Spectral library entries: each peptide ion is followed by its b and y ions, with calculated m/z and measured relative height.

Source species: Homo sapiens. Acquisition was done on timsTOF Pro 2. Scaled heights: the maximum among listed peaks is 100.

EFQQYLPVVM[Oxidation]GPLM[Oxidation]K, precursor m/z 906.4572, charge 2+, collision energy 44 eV
533.235 43 b4
561.307 98 y5
696.299 38 b5
708.342 63 y6
807.410 60 y7
809.383 59 b6
906.436 58 b7
906.479 50 y8
1003.531 52 y9
1116.616 55 y10
1279.679 100 y11

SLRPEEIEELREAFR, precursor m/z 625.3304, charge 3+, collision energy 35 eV
322.187 83 y2
396.230 91 y6^2
522.267 50 y4
583.320 50 b5
676.862 100 b11^2
710.857 55 y11^2
712.362 57 b6
741.383 73 b12^2
759.383 63 y12^2
776.902 48 b13^2
791.452 37 y6
825.446 67 b7
837.434 60 y13^2
954.489 49 b8
1083.532 57 b9
1196.616 42 b10

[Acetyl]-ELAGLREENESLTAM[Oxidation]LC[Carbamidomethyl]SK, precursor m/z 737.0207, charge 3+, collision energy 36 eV
356.182 42 b3
413.203 70 b4
513.752 78 y9^2
526.287 23 b5
842.387 89 y14^2
898.930 77 y15^2
927.440 100 y16^2

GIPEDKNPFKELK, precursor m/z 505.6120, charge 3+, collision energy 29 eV
260.197 29 y2
381.231 24 y6^2
389.239 15 y3
438.253 21 y7^2
502.300 20 y8^2
512.235 9 b5
517.334 30 y4
559.814 29 y9^2
624.335 44 y10^2
664.403 9 y5
672.862 100 y11^2
754.373 9 b7
761.456 49 y6
875.499 20 y7
1003.594 17 y8
1118.620 37 y9
1247.663 12 y10

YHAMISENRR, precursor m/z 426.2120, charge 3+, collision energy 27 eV
301.130 11 b2
331.172 28 y5^2
372.167 14 b3
387.714 21 y6^2
445.263 18 y3
453.235 37 y7^2
488.753 100 y8^2
503.207 19 b4
557.283 13 y9^2
661.338 22 y5
774.422 17 y6
905.462 13 y7
976.499 9 y8

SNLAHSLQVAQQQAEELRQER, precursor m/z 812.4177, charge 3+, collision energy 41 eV
315.166 58 b3
480.249 39 y7^2
523.262 67 b5
579.797 45 y9^2
610.294 82 b6
701.405 52 y5
707.855 71 y11^2
723.378 39 b7
743.374 74 y12^2
792.908 52 y13^2
803.403 62 b15^2
851.437 72 b8
913.479 83 y15^2
950.505 34 b9
956.995 100 y16^2
959.490 54 y7
1021.543 54 b10
1025.525 46 y17^2
1061.043 57 y18^2
1117.585 65 y19^2
1174.607 42 y20^2
1286.645 20 y10
1414.703 15 y11
1485.740 48 y12

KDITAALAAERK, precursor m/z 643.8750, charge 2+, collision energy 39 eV
357.213 100 b3
458.261 70 b4
503.294 77 y4
529.298 30 b5
574.331 75 y5
600.335 32 b6
687.415 34 y6
713.419 24 b7
758.452 65 y7
784.456 25 b8
829.489 69 y8
930.537 52 y9
1043.621 39 y10
1140.637 32 b11
1158.648 35 y11

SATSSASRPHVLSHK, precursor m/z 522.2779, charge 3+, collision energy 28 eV
284.172 54 y2
347.156 50 b4
371.204 35 y3
484.288 5 y4
487.288 59 y8^2
491.739 38 b10^2
505.225 39 b6
530.804 17 y9^2
566.323 99 y10^2
583.356 39 y5
609.839 100 y11^2
653.355 74 y12^2
703.879 80 y13^2
709.860 56 b14^2
739.397 36 y14^2
817.468 31 y7

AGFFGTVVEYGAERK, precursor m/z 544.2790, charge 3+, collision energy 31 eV
303.214 33 y2
362.193 45 y6^2
426.714 30 y7^2
432.257 22 y3
476.248 36 y8^2
525.783 40 y9^2
560.315 61 y5
576.306 79 y10^2
581.272 27 b6
604.817 88 y11^2
678.351 100 y12^2
680.340 18 b7
723.378 25 y6
751.886 40 y13^2
779.409 22 b8
780.396 52 y14^2
852.421 53 y7
908.451 19 b9
951.489 65 y8
1050.558 19 y9
1208.627 18 y11

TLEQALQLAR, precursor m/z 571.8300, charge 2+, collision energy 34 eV
359.240 71 y3
472.240 59 b4
487.299 41 y4
543.277 60 b5
600.383 64 y5
671.420 100 y6
799.478 76 y7
928.521 66 y8
1041.605 15 y9

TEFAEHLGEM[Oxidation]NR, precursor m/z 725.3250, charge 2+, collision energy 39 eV
378.166 72 b3
449.203 77 b4
565.240 61 y4
622.261 69 y5
715.305 64 b6
735.345 52 y6
828.389 40 b7
872.404 64 y7
1001.447 33 y8
1014.453 36 b9
1072.484 56 y9
1161.488 100 b10
1219.552 47 y10

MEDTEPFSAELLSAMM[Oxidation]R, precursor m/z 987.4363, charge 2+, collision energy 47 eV
261.090 44 b2
322.154 81 y2
376.117 69 b3
453.195 75 y3
477.165 91 b4
524.232 50 y4
606.208 86 b5
611.264 57 y5
703.260 58 b6
724.348 100 y6
837.432 42 y7
850.329 51 b7
937.361 58 b8
966.475 64 y8
1008.398 49 b9
1124.544 21 y10
1137.440 65 b10
1250.525 50 b11
1271.612 42 y11
1363.609 43 b12
1368.665 46 y12